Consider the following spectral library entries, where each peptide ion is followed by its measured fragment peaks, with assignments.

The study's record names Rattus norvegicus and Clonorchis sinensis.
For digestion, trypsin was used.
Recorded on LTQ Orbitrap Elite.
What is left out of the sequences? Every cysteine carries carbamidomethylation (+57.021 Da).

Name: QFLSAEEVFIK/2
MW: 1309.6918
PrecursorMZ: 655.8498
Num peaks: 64
101.070 14 a1
102.055 10 immonium E
110.071 26
120.080 100 immonium F
129.102 29 y1-H2O
130.064 8
130.085 27 y1-NH3
131.081 9
136.075 20
141.102 10
147.112 46 y1
159.076 16
159.091 17
166.085 11
169.097 12
173.127 28
175.118 14
183.112 12
183.148 11
186.090 17
197.127 8
199.179 16
201.086 16
201.122 15
203.117 14
211.143 12
215.138 8
217.134 7
229.116 11
230.128 44
231.112 83
233.164 22
241.081 8
243.132 10
245.076 7
247.144 7
248.138 55 a2
258.123 22 b2-H2O
259.089 22
260.195 21 y2
261.160 12
276.133 12 b2
288.117 17 internal SAE
294.179 7
330.128 18 internal AEE
340.148 7 internal EEV-H2O
358.158 14 internal EEV
371.205 10 b3-H2O
372.186 7 b3-NH3
389.216 8 b3
399.147 8
407.264 21 y3
417.160 32 internal SAEE
429.196 9 internal AEEV
498.218 7
506.333 7 y4
516.226 10
530.244 7
658.317 12 b6-H2O
759.361 7
787.358 24 b7-H2O
853.452 23
886.421 6 b8-H2O
922.488 8 y8
Posterior probability: 0.99

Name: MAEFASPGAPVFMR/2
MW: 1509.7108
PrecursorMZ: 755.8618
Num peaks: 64
101.070 17
102.054 31 immonium E
104.052 35 immonium M
110.070 85
114.110 21
117.113 12
118.110 14
119.113 16
120.080 81 immonium F
121.120 12
129.102 31
130.065 15
136.075 37
141.100 11
147.111 15
155.080 18
156.075 13
157.095 12
157.133 26
159.090 34
169.095 13
169.133 19
170.058 12
173.090 11
175.089 66 a2
175.117 38 y1
183.147 20
185.090 14
185.127 23
197.127 27
199.105 11
199.179 75
201.086 31
201.121 12
203.084 81 b2
211.142 13
213.084 11
215.137 19
226.117 28 internal PGA
227.174 45
229.127 12
231.110 13
243.132 22
249.121 18
251.119 13
277.116 17
299.132 16
314.167 11
323.166 14
332.126 44 b3
344.196 20 internal PVF
348.154 15 internal AEF
360.167 24
422.233 12
436.197 14 y3-NH3
570.305 31
649.344 30 y5
777.397 21 y7
857.422 14 y8-NH3
868.426 19
874.456 100 y8
961.485 41 y9
1032.532 31 y10
1179.573 16
Posterior probability: 0.99

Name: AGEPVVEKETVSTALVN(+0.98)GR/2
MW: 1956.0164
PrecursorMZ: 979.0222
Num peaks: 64
102.055 6 immonium E
110.071 4
112.087 4 immonium R-NH3
115.087 5
116.071 4
129.066 7 b2
129.102 18
136.076 25
158.093 8 y1-NH3
159.091 3
169.134 49 internal PV-CO
175.119 28 y1
187.071 6 internal GE
187.108 5 internal VS
197.129 57 internal PV
199.108 3 internal EP-CO
201.123 6 internal TV
209.092 4 internal EP-H2O
215.100 9
227.103 29 internal EP
229.119 5 internal VE
232.141 100 y2
235.144 4
240.134 14 internal EK-H2O
258.108 17 b3
258.143 6 internal EK
263.139 6
280.165 4
284.124 13 internal GEP
296.197 21 internal PVV
299.141 3
301.162 6
303.177 4
312.156 10
321.156 5
329.155 5 y3-H2O
330.139 7 y3-NH3
347.168 33 y3
355.162 17 b4
375.237 5
378.166 16
379.232 3
425.240 9 internal EPVV
426.238 10 a5
444.214 5
444.467 6
444.549 6
446.237 4 y4
454.229 14 b5
630.363 3 y6
817.458 5
818.438 9 y8
863.450 4 b17^2+
917.509 5 y9
1017.570 5
1018.557 11 y10
1146.617 6
1147.602 13 y11
1274.706 5
1275.698 10 y12
1386.724 3 y13-H2O
1403.754 5
1404.738 12 y13
1503.811 7 y14
Posterior probability: 0.99

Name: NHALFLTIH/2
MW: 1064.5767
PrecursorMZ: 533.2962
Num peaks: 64
110.070 62 immonium H
120.080 18 immonium F
129.102 7
130.086 5
136.075 24
147.112 4
156.076 100 y1
157.132 8 internal AL-CO
165.076 3
166.060 6
169.132 12
171.112 4
175.118 6
175.143 13
179.092 4
185.127 6 internal AL
189.122 4
190.059 5
197.127 14 internal LT-H2O
199.107 3
199.180 3
204.133 8
207.086 9
207.111 6
209.102 6 internal HA
215.138 4 internal LT
217.070 4
217.134 24
218.055 3
219.086 3
223.154 3
224.113 11 a2
233.163 8 internal LF-CO
235.081 48 b2-NH3
235.106 4
245.128 25
249.158 8
251.148 5 y2-H2O
252.107 48 b2
261.158 12 internal LF
267.107 3
268.164 8
269.159 12 y2
288.108 4
288.226 10
289.092 3
305.134 3 b3-H2O
306.117 14 b3-NH3
307.143 6
319.158 5
322.186 3 internal HAL
323.144 30 b3
332.196 9 internal ALF
344.194 11 internal FLT-H2O
362.204 4 internal FLT
364.160 5
370.207 5 y3
385.244 3
401.310 3
402.176 4
415.233 5
419.202 8 b4-NH3
436.227 12 b4
583.295 10 b5
Posterior probability: 0.99